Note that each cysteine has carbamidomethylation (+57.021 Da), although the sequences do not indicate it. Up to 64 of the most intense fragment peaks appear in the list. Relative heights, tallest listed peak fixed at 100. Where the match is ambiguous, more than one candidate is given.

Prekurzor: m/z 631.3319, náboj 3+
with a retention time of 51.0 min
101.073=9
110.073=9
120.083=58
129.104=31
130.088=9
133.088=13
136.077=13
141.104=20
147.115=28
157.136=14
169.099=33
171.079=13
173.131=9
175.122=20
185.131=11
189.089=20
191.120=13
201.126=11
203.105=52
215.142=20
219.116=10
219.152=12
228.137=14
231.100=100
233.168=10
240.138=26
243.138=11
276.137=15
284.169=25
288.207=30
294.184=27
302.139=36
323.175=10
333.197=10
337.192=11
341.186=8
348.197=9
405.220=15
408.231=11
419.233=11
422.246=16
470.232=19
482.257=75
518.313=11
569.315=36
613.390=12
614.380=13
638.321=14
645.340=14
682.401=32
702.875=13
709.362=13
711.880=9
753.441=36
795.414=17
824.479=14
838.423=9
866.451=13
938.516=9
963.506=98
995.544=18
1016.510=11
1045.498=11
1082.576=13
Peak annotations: 101.073 is imm Q | 120.083 is imm F | 129.104 is y1-H2O | 130.088 is y1-NH3 | 141.104 is internal AP-CO | 147.115 is y1 | 157.136 is internal AL-CO | 169.099 is internal AP | 171.079 is internal TS-H2O | 185.131 is internal AL | 189.089 is internal TS | 203.105 is a2 | 231.100 is b2 | 240.138 is internal APA | 276.137 is internal FQ | 294.184 is y2 | 302.139 is b3 | 337.192 is internal APAP | 341.186 is internal PAAT | 405.220 is y3-NH3 | 408.231 is internal PAPAA | 422.246 is y3 | 470.232 is b5 | 569.315 is y4 | 638.321 is b7 | 682.401 is y5 | 702.875 is y14-H2O 2+ | 709.362 is b8 | 711.880 is y14 2+ | 753.441 is y6 | 824.479 is y7 | 938.516 is y8 | 995.544 is y9 | 1082.576 is y10
Proposed peptide: TEAPAPAATSGNAALFQFK (prob. 99%)
PTMs: none; Error: +13.9 ppm; Intensity explained: 59%; Cleavages seen: 15 of 18; Species: Carnobacterium maltaromaticum; Precursor neutral mass: 1890.974 Da; Residues the ladder does not order: T1-E2, P4-A5, P6-A7

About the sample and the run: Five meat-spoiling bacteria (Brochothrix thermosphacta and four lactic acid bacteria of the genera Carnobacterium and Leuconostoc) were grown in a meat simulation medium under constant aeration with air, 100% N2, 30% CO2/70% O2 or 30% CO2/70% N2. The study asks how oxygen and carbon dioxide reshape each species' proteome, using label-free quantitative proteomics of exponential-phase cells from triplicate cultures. Conditions of this sample: material: bacterial cells; medium: meat simulation medium; time: exponential growth phase. Digestion protease: trypsin. How were the spectra acquired? On Q Exactive HF-X, using HCD.